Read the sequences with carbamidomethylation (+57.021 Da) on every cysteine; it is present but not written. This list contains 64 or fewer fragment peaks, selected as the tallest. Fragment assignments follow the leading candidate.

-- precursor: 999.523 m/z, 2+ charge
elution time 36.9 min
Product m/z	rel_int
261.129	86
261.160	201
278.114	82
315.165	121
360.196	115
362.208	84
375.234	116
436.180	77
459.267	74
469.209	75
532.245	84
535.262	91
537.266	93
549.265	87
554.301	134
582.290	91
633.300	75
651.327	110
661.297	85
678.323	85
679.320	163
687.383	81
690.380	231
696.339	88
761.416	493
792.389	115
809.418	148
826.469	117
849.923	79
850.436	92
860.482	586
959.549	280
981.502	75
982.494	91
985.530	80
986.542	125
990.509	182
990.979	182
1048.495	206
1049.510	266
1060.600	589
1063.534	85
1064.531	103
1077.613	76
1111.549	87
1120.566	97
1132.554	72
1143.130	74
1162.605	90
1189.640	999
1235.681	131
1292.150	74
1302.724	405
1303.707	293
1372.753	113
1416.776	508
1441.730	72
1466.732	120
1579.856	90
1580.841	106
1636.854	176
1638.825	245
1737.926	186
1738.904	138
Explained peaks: 375.234 = y(3)+; 690.380 = y(6)+; 761.416 = y(7)+; 860.482 = y(8)+; 959.549 = y(9)+; 1060.600 = y(10)+; 1189.640 = y(11)+; 1302.724 = y(12)+; 1416.776 = y(13)+; 1579.856 = y(14)+; 1636.854 = y(15)+; 1737.926 = y(16)+; 261.160 = b(2)+; 362.208 = b(3)+; 582.290 = b(5)+; 696.339 = b(6)+; 809.418 = b(7)+; 678.323 = b(6)-H2O+; 679.320 = b(6)-NH3+; 792.389 = b(7)-NH3+; 1120.566 = b(10)-H2O+; 554.301 = a(5)+; 278.114 = internal-YN; 436.180 = internal-TGYN
Sequence: FLTGYNIETVVASEVSIR 90%
Elemental formula: C90H144N22O29; Intensity explained: 57%; Backbone bonds with an ion: 12 of 17; From protein: Type IV pilus assembly ATPase PilB (pilB, Q1D098); Protein's organism: Myxococcus xanthus

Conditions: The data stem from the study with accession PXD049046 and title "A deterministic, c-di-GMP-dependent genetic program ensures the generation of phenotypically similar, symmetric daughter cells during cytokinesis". The sample was obtained from Myxococcus xanthus. enzyme=trypsin. Acquisition details: instrument Orbitrap Exploris 480, fragmentation HCD.